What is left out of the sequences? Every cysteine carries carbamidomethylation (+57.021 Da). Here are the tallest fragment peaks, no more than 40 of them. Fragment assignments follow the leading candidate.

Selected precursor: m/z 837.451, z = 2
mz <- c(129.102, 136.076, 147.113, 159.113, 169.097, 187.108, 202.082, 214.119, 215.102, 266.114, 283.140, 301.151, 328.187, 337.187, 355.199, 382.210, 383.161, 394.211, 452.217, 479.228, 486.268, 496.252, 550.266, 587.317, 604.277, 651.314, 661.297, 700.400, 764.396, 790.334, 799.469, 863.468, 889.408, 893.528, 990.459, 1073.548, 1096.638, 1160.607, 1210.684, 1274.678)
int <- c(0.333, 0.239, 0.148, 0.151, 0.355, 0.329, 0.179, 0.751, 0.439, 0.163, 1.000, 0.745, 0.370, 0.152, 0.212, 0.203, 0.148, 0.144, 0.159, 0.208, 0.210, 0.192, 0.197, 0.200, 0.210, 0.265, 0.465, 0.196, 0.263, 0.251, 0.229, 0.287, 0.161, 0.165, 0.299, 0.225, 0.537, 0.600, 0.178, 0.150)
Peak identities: 129.102 [y1-H2O], 147.113 [y1], 214.119 [b2], 283.140 [b3-H2O], 301.151 [b3], 382.210 [b4-H2O], 479.228 [y4], 486.268 [y5-CH4SO], 496.252 [b5-H2O], 550.266 [y5], 587.317 [y6-CH4SO], 651.314 [y6], 700.400 [y7-CH4SO], 764.396 [y7], 799.469 [y8-CH4SO], 863.468 [y8], 1096.638 [y11-CH4SO], 1210.684 [y12-CH4SO], 1274.678 [y12]
First choice: VNSVNPTVVLTAM(+15.99)GQK
Match confidence: 99%
Formula: C71H124N20O24S
Share of listed intensity explained: 54%
Bonds covered: 9 of 15
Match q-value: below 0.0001
Source protein: Carbonyl reductase [NADPH] 2-like (A0ABI7Y459)
Residues: 244-259
Protein's organism: Felis catus
Likely co-fragmented peptide: GAGTGGLGLTVEGPCEAK/2 at m/z 837.41, with 604.277 [y5], 661.297 [y6], 889.408 [y8], 990.459 [y9]

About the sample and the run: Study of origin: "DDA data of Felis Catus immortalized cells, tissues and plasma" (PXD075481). The origin of the sample is Felis catus. Recorded for this sample: material: brain tissue; health: healthy. Digestion was done with trypsin. MS2 spectra: HCD, acquired on Q Exactive HF.